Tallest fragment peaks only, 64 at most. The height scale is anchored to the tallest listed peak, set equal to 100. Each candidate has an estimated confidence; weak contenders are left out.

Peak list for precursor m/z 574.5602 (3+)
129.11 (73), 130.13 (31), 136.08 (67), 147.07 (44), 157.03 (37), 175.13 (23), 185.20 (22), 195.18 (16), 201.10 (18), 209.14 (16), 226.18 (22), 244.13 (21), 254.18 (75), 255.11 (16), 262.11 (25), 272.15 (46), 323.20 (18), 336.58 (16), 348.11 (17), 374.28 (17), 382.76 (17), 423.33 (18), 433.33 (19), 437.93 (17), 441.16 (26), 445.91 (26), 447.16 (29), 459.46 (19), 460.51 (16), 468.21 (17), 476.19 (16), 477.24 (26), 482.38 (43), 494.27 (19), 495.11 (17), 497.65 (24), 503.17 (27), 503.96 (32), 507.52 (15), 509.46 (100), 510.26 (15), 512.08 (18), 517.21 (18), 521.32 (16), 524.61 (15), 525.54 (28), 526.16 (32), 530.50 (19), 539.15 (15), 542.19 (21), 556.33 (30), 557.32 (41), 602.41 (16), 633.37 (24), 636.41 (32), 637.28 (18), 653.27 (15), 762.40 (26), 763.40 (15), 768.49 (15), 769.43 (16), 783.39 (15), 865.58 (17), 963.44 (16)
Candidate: RPS[Phospho]ES[Phospho]DKEEELDK (0.99)
Modifications: phosphorylation on S3 and phosphorylation on S5
Calculated monoisotopic mass: 1720.6594 Da
Precursor error: -0.4 ppm
Matched intensity: 29%
Bonds covered: 8 of 12
Protein match: A-kinase anchor protein 12 (Akap12, Q9WTQ5)
Position in protein: 611-623
Protein's organism: Mus musculus
Interpreted peaks:
a1 or y1-H2O	129.11
y1	147.07
a2	226.18
y2-H2O	244.13
b2	254.18
y2	262.11
b3-H3PO4	323.20
y7++	445.91
y8++	503.17
b12+++	526.16
p-H3PO4+++	542.19
y10-H3PO4++	602.41
y5	633.37
y6	762.40
y6 13C	763.40
y12++	783.39

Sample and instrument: This sample is of Mus musculus origin. Instrument of acquisition: Orbitrap Fusion Lumos. Fragments were measured at unit resolution, so match them within 0.5 m/z.